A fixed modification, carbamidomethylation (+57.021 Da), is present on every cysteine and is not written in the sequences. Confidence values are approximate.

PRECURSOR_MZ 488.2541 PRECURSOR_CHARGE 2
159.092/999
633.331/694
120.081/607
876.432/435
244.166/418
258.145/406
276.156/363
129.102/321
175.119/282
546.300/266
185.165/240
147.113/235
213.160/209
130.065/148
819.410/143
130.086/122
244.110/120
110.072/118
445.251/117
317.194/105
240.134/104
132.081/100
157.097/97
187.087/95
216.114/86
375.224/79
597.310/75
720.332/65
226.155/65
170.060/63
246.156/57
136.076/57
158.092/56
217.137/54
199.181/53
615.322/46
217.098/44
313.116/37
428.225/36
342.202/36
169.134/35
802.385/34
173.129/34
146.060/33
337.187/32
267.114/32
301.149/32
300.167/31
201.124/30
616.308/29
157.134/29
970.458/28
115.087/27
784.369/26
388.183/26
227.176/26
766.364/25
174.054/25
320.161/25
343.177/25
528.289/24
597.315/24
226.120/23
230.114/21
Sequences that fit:
1. VGWSTQAAR (0.99)
Calculated monoisotopic mass: 974.4934 Da; Precursor mass error: +0.3 ppm; Share of listed intensity explained: 49%; Cleavages seen: 8 of 8; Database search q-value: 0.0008; Neutral mass: 974.494 Da; Order not fixed by the main ion series: none
Fragment matches: 175.119: y1+ +R, 246.156: y2+ +A, 317.194: y3+ +A, 445.251: y4+ +Q, 546.300: y5+ +T, 633.331: y6+ +S, 819.410: y7+ +W, 876.432: y8+ +G, 157.097: b2+ +VG, 343.177: b3+ +W, 158.092: y1-NH3+, 300.167: y3-NH3+, 428.225: y4-NH3+, 528.289: y5-H2O+, 615.322: y6-H2O+, 616.308: y6-NH3+, 802.385: y7-NH3+, 784.369: b8-NH3+, 129.102: a2+, 216.114: internal-GW-CO, 230.114: internal-TQ, 244.110: internal-GW, 301.149: internal-TQA, 388.183: internal-STQA, 159.092: imm(W)

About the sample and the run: Species listed for the study: Spodoptera frugiperda and Trichoplusia ni. Proteins were proteolysed with trypsin. Processing: isotope clusters collapsed and converted to charge 1; other peaks left as measured.